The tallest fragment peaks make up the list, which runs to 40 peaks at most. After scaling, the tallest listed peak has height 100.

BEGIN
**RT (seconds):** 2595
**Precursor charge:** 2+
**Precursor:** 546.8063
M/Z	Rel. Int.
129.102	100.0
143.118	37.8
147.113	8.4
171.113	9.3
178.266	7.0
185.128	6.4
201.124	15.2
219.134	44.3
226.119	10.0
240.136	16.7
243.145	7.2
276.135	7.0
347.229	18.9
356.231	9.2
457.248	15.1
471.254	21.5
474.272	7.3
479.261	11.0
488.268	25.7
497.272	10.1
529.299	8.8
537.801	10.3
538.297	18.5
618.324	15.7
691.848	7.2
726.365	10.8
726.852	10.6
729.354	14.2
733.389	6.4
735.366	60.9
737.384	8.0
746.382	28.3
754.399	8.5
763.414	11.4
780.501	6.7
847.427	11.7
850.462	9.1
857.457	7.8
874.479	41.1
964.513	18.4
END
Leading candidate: KNLDFQKTV (confidence 99%)
Chemical formula: C49H81N13O15
Monoisotopic mass: 1091.5975 Da
Precursor mass error: +0.5 ppm
Matched intensity: 49%
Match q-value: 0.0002
From protein: Leucine-rich PPR motif-containing protein, mitochondrial (LRPPRC, P42704)
Location: 649-657
Taxon: Homo sapiens
Stretches of unproven order: none
Peak annotations:
* 201.124 = y2-H2O
* 219.134 = y2
* 226.119 = b2-NH3
* 243.145 = b2
* 276.135 = int FQ
* 347.229 = y3
* 356.231 = b3
* 471.254 = b4
* 479.261 = b8-H2O++
* 488.268 = b8++
* 537.801 = p-H2O++
* 538.297 = p-NH3++
* 618.324 = b5
* 729.354 = b6-NH3
* 737.384 = y6
* 746.382 = b6
* 850.462 = y7
* 857.457 = b7-NH3
* 874.479 = b7
* 964.513 = y8

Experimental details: Source organism: Homo sapiens. Experimental condition: clinical group: acute myeloid leukemia; extract: HLA-bound peptides (immunoprecipitation). Which protease was used? None; the peptides were measured undigested. Fragmentation type: HCD.